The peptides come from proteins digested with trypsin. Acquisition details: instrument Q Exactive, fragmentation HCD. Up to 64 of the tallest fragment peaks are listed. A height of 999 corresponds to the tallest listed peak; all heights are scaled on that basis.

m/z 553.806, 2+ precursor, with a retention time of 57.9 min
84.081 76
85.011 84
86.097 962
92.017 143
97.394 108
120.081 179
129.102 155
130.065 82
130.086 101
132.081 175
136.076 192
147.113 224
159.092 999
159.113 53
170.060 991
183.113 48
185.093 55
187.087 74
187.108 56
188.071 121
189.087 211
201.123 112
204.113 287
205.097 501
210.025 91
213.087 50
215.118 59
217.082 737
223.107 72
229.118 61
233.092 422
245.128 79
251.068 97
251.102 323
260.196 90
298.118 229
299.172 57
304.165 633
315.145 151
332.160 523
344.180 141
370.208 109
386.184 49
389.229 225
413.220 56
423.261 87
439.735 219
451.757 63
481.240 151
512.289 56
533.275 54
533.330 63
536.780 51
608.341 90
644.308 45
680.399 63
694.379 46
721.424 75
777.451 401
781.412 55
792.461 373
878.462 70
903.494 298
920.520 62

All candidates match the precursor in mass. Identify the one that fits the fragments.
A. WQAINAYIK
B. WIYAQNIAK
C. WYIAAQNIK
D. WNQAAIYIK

A, i.e. WQAINAYIK.

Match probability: 99%
Marked peaks:
147.11,y1
260.20,y2
423.26,y3
608.34,y5
721.42,y6
792.46,y7
920.52,y8
315.15,b2
386.18,b3
129.10,y1-H2O
130.09,y1-NH3
903.49,y8-NH3
298.12,b2-NH3
299.17,internal-AIN
370.21,internal-AINA
84.08,Imm-K-NH3
86.10,Imm-L/I
136.08,Imm-Y
159.09,Imm-W